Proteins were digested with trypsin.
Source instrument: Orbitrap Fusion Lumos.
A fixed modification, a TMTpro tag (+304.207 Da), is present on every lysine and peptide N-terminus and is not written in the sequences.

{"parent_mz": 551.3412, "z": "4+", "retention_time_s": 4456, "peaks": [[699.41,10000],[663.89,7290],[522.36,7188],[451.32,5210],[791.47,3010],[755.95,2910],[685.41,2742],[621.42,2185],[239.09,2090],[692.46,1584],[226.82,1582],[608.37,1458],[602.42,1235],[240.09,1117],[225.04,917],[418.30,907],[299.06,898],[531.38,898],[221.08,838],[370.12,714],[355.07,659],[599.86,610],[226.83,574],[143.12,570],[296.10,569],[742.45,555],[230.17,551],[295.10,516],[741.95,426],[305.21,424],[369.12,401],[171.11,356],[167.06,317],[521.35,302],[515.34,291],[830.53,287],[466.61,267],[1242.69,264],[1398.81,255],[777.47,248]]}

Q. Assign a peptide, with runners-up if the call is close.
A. LLAIDRDPQAIAVAK
Match confidence: near certain
Alternatives: none close

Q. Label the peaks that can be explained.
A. 699.41 b10^2+, 663.89 b9^2+, 522.36 y2, 451.32 y1, 791.47 b12^2+, 755.95 b11^2+, 621.42 y3, 692.46 y4, 602.42 b3, 418.30 b1, 531.38 b2, 599.86 b8^2+, 143.12 internal AV-CO, 305.21 tag ion, 171.11 internal AV, 830.53 b5